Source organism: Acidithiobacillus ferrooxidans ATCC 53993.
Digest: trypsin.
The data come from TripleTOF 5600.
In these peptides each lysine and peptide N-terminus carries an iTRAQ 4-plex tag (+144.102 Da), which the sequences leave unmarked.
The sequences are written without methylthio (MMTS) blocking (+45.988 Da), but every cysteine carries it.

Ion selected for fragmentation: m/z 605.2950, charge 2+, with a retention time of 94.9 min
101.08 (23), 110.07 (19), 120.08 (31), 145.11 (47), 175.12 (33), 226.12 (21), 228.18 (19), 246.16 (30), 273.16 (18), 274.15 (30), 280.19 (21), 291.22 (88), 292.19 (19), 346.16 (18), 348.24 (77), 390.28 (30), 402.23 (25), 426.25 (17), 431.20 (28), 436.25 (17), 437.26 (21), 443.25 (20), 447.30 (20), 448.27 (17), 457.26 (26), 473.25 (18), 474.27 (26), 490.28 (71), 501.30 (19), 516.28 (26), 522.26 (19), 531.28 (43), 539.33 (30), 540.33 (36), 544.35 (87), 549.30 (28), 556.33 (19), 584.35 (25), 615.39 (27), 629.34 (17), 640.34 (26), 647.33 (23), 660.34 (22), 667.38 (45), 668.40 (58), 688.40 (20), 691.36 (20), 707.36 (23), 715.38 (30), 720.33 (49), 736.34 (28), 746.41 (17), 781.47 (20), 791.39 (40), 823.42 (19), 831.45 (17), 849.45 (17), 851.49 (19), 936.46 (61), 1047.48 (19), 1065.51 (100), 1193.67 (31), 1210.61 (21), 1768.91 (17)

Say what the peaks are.
mz,ion
175.12,y1 +R
490.28,y4 +AML
736.34,y6 +MD
849.45,y7 +L
936.46,y8 +S
274.15,b1 +E
474.27,b3 +SL
720.33,b5 +MD
791.39,b6 +A
473.25,y4-NH3
246.16,a1
431.20,internal-LMDA

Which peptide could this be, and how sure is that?
ESLMDAMLR (99%)

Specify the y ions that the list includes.
y1, y4, y6, y7 and y8.

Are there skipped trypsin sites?
None were missed.